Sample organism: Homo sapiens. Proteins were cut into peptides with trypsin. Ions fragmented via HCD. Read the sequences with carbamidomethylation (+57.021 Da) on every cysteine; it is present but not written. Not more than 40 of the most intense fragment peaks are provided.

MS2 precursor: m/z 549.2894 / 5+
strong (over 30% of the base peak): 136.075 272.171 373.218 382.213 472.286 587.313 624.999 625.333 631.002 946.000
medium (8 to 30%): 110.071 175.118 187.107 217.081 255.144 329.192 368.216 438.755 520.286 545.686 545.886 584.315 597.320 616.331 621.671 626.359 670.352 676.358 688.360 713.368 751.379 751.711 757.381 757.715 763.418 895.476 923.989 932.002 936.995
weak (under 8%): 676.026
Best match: RPITGTHLYQYRVFGTYTDVTPR isolated at M+1, probable
Modified residues: none
Theoretical neutral mass: 2740.4085 Da
Explained intensity: 78%
Protein match: StAR-related lipid transfer protein 7, mitochondrial (STARD7, Q9NQZ5)
Species: Homo sapiens
Precursor neutral mass: 2741.411 Da (M+1 peak)
Order not shown by the fragments: R1-T6, Y11-G15
Marked peaks: immonium H = 110.071, immonium Y = 136.075, y1+ = 175.118, int(TD) = 217.081, b7+++ = 255.144, y2+ = 272.171, y3+ = 373.218, b7++ = 382.213, b8++ = 438.755, y4+ = 472.286, b9++ = 520.286, precursor-NH3^5 = 545.686, precursor-NH3^5 isotope = 545.886, b10++ = 584.315, y5+ = 587.313, b15+++ = 597.320, b6+ = 626.359, b16+++ = 631.002, y6-H2O+ = 670.352, y6+ = 688.360, b19+++ = 757.381, b19+++ isotope = 757.715, b7+ = 763.418, b15++ = 895.476, b16-H2O++ = 936.995, b16++ = 946.000